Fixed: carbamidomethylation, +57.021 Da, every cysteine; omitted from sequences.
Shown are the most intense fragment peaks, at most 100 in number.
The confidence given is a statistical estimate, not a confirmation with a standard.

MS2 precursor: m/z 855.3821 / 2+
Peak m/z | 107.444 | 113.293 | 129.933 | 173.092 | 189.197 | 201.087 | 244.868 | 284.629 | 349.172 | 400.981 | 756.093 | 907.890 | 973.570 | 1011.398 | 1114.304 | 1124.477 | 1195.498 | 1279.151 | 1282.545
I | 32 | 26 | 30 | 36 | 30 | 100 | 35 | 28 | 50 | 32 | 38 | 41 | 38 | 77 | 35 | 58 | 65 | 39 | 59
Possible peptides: {"EALNSAIDEEMSADSK": 0.90}
Molecular formula: C68H112N18O31S
Theoretical neutral mass: 1708.7462 Da
Matched intensity: 45%
Bonds covered: 5 of 15
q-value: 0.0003
Taxon: Physcomitrium patens
Order not shown by the fragments: E1-A2, L3-N4, S5-A6, D8-A13, D14-K16
Assignments: y3 349.172 | y9 1011.398 | y10 1124.477 | y12 1282.545 | b2 201.087 | a2 173.092

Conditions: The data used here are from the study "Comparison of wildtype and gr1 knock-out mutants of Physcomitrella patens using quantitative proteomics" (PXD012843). Sample from Physcomitrium patens. Conditions of this sample: material: protonema; treatment: high light; time: 1 h; mixed genotypes: wild type background (plastid roGFP2 sensor line) and gr1 knockout. Protease used: trypsin. Spectra were recorded on Q Exactive using HCD fragmentation.